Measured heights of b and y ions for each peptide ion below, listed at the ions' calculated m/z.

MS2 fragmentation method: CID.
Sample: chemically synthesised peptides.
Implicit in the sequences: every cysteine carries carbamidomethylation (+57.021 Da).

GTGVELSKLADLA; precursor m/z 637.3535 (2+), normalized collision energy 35
productMz=203.14, int=3, label=y2
productMz=315.17, int=4, label=b4
productMz=318.17, int=6, label=y3
productMz=389.20, int=1, label=y4
productMz=444.21, int=4, label=b5
productMz=478.77, int=1, label=b10^2+
productMz=502.29, int=7, label=y5
productMz=529.81, int=4, label=y10^2+
productMz=536.29, int=21, label=b11^2+
productMz=557.29, int=25, label=b6
productMz=558.32, int=8, label=y11^2+
productMz=592.83, int=100, label=b12^2+
productMz=608.84, int=36, label=y12^2+
productMz=630.38, int=7, label=y6
productMz=644.33, int=1, label=b7
productMz=717.41, int=15, label=y7
productMz=772.42, int=10, label=b8
productMz=830.50, int=14, label=y8
productMz=885.50, int=10, label=b9
productMz=956.54, int=31, label=b10
productMz=959.54, int=17, label=y9
productMz=1071.57, int=24, label=b11

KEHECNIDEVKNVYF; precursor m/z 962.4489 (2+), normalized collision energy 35
productMz=329.15, int=3, label=y2
productMz=395.20, int=1, label=b3
productMz=524.25, int=5, label=b4
productMz=578.24, int=2, label=b9^2+
productMz=627.77, int=2, label=b10^2+
productMz=670.36, int=16, label=y5
productMz=684.28, int=4, label=b5
productMz=691.82, int=4, label=b11^2+
productMz=748.84, int=17, label=b12^2+
productMz=765.35, int=1, label=y12^2+
productMz=769.42, int=8, label=y6
productMz=798.32, int=95, label=b6
productMz=833.88, int=15, label=y13^2+
productMz=879.91, int=100, label=b14^2+
productMz=898.47, int=18, label=y7
productMz=911.40, int=14, label=b7
productMz=1013.49, int=6, label=y8
productMz=1026.43, int=24, label=b8
productMz=1126.58, int=2, label=y9
productMz=1155.47, int=15, label=b9
productMz=1240.62, int=2, label=y10
productMz=1254.54, int=42, label=b10
productMz=1382.64, int=15, label=b11
productMz=1400.65, int=5, label=y11
productMz=1529.69, int=3, label=y12
productMz=1595.75, int=1, label=b13
productMz=1666.75, int=2, label=y13

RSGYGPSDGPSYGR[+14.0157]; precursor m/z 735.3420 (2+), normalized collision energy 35
productMz=464.23, int=2, label=b4
productMz=521.25, int=2, label=b5
productMz=593.30, int=1, label=y5
productMz=613.78, int=2, label=y12^2+
productMz=650.33, int=95, label=y6
productMz=705.33, int=2, label=b7
productMz=820.36, int=100, label=b8
productMz=877.38, int=3, label=b9
productMz=949.44, int=2, label=y9
productMz=1006.46, int=1, label=y10
productMz=1061.46, int=2, label=b11
productMz=1224.53, int=2, label=b12
productMz=1226.54, int=2, label=y12
productMz=1281.55, int=5, label=b13
productMz=1313.58, int=2, label=y13

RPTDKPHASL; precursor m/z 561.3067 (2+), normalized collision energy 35
productMz=219.13, int=1, label=y2
productMz=254.16, int=5, label=b2
productMz=416.72, int=72, label=b7^2+
productMz=427.23, int=10, label=y4
productMz=434.73, int=6, label=y8^2+
productMz=452.24, int=100, label=b8^2+
productMz=470.24, int=59, label=b4
productMz=483.26, int=9, label=y9^2+
productMz=495.76, int=76, label=b9^2+
productMz=524.28, int=22, label=y5
productMz=598.33, int=29, label=b5
productMz=652.38, int=34, label=y6
productMz=695.38, int=3, label=b6
productMz=767.40, int=2, label=y7
productMz=832.44, int=8, label=b7
productMz=903.48, int=1, label=b8
productMz=965.51, int=9, label=y9

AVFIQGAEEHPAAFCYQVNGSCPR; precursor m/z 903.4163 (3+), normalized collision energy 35
productMz=272.17, int=4, label=y2
productMz=318.18, int=11, label=b3
productMz=431.27, int=9, label=b4
productMz=432.20, int=9, label=y3
productMz=459.22, int=2, label=y8^2+
productMz=519.23, int=5, label=y4
productMz=540.75, int=4, label=y9^2+
productMz=541.77, int=2, label=b10^2+
productMz=559.32, int=7, label=b5
productMz=576.26, int=14, label=y5
productMz=590.29, int=2, label=b11^2+
productMz=616.35, int=4, label=b6
productMz=620.76, int=3, label=y10^2+
productMz=661.33, int=4, label=b13^2+
productMz=687.38, int=5, label=b7
productMz=690.30, int=41, label=y6
productMz=694.30, int=8, label=y11^2+
productMz=729.82, int=5, label=y12^2+
productMz=734.86, int=3, label=b14^2+
productMz=765.33, int=4, label=y13^2+
productMz=789.37, int=28, label=y7
productMz=813.86, int=14, label=y14^2+
productMz=814.88, int=21, label=b15^2+
productMz=816.43, int=10, label=b8
productMz=882.39, int=36, label=y15^2+
productMz=917.43, int=12, label=y8
productMz=945.47, int=5, label=b9
productMz=946.91, int=9, label=y16^2+
productMz=960.44, int=28, label=b17^2+
productMz=1009.98, int=41, label=b18^2+
productMz=1011.43, int=24, label=y17^2+
productMz=1046.95, int=18, label=y18^2+
productMz=1067.00, int=14, label=b19^2+
productMz=1075.46, int=100, label=y19^2+
productMz=1080.49, int=17, label=y9
productMz=1082.53, int=13, label=b10
productMz=1095.51, int=6, label=b20^2+
productMz=1139.02, int=6, label=b21^2+
productMz=1139.49, int=71, label=y20^2+
productMz=1179.58, int=3, label=b11
productMz=1196.03, int=27, label=y21^2+
productMz=1219.04, int=7, label=b22^2+
productMz=1240.52, int=10, label=y10
productMz=1250.62, int=5, label=b12
productMz=1267.57, int=3, label=b23^2+
productMz=1269.57, int=27, label=y22^2+
productMz=1321.65, int=6, label=b13
productMz=1387.59, int=1, label=y11
productMz=1458.63, int=1, label=y12
productMz=1468.72, int=5, label=b14
productMz=1529.66, int=1, label=y13
productMz=1628.75, int=2, label=b15

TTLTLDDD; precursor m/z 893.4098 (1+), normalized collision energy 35
productMz=316.19, int=4, label=b3
productMz=364.10, int=12, label=y3
productMz=417.23, int=18, label=b4
productMz=477.18, int=24, label=y4
productMz=530.32, int=29, label=b5
productMz=578.23, int=71, label=y5
productMz=645.35, int=86, label=b6
productMz=691.31, int=76, label=y6
productMz=760.37, int=100, label=b7
productMz=792.36, int=6, label=y7